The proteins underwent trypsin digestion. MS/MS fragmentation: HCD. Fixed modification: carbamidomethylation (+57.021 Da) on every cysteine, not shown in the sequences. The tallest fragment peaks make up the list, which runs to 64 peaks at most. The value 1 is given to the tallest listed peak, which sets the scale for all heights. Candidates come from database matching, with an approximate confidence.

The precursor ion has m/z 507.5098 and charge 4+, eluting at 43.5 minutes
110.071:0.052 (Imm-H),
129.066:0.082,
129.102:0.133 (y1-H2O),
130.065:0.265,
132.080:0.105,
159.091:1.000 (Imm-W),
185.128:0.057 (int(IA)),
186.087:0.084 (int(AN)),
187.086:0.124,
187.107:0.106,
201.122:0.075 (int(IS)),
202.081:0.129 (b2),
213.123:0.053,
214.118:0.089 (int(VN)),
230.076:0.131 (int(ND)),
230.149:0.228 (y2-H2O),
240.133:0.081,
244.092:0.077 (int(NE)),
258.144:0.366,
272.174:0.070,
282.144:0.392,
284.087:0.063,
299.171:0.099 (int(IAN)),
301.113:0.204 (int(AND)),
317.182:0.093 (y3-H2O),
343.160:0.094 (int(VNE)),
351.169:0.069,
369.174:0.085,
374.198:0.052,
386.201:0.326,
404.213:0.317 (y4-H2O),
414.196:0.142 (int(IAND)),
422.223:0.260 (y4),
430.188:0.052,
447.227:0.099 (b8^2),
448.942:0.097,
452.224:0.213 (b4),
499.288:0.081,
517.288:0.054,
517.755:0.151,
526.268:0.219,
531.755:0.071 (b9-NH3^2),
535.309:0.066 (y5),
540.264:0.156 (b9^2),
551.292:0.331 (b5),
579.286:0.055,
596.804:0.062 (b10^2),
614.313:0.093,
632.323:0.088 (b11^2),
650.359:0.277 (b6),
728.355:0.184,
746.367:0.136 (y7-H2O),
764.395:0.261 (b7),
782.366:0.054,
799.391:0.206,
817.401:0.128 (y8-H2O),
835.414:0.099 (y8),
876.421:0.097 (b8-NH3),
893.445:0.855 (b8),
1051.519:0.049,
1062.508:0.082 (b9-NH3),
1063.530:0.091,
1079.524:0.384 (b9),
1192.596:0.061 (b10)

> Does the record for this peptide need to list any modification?
None to report.

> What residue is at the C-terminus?
Residue: lysine (K).

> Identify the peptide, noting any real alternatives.
SNIHVVNEWIANDISSTK (very high)